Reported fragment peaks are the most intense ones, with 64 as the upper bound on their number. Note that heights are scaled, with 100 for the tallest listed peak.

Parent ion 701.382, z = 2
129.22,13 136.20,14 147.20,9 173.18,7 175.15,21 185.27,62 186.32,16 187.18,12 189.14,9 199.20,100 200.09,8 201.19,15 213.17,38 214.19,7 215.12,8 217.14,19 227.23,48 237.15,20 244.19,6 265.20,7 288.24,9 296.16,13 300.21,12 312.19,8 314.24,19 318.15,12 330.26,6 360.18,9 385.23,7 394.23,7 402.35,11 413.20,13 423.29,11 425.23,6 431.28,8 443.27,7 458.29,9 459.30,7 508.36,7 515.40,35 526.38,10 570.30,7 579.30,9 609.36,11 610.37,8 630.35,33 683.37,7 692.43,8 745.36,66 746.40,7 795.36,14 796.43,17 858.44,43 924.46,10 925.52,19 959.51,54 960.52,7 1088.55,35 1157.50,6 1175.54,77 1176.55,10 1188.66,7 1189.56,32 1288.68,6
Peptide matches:
  LLSETIDDLNIR (confidence 99%)
Calculated mass: 1400.7511 Da; Backbone bonds with an ion: 11 of 11; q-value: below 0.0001; Precursor neutral mass: 1400.749 Da; Residues the ladder does not order: none
Peaks accounted for:
129.22,13[?] 136.20,14[?] 147.20,9[?] 173.18,7[?] 175.15,21[y(1)] 185.27,62[?] 186.32,16[?] 187.18,12[?] 189.14,9[?] 199.20,100[a(2)] 200.09,8[?] 201.19,15[?] 213.17,38[?] 214.19,7[?] 215.12,8[?] 217.14,19[?] 227.23,48[b(2)] 237.15,20[?] 244.19,6[?] 265.20,7[?] 288.24,9[y(2)] 296.16,13[b(3)-H2O] 300.21,12[?] 312.19,8[?] 314.24,19[b(3)] 318.15,12[?] 330.26,6[?] 360.18,9[?] 385.23,7[y(3)-NH3] 394.23,7[?] 402.35,11[y(3)] 413.20,13[?] 423.29,11[?] 425.23,6[b(4)-H2O] 431.28,8[?] 443.27,7[b(4)] 458.29,9[?] 459.30,7[?] 508.36,7[?] 515.40,35[y(4)] 526.38,10[b(5)-H2O] 570.30,7[?] 579.30,9[y(10)-H2O++] 609.36,11[?] 610.37,8[?] 630.35,33[y(5)] 683.37,7[?] 692.43,8[prec-H2O++] 745.36,66[y(6)] 746.40,7[y(6) iso1] 795.36,14[?] 796.43,17[?] 858.44,43[y(7)] 924.46,10[?] 925.52,19[?] 959.51,54[y(8)] 960.52,7[y(8) iso1] 1088.55,35[y(9)] 1157.50,6[y(10)-H2O] 1175.54,77[y(10)] 1176.55,10[y(10) iso1] 1188.66,7[?] 1189.56,32[?] 1288.68,6[y(11)]

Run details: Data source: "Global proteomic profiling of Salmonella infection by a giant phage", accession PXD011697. Sample conditions: organism: Salmonella enterica serovar Typhimurium; material: cells; medium: M9CA medium with glucose. Proteins were cut into peptides with trypsin. Analysis was carried out on Orbitrap Fusion Lumos. MS2 resolution: low (0.5 m/z tolerance).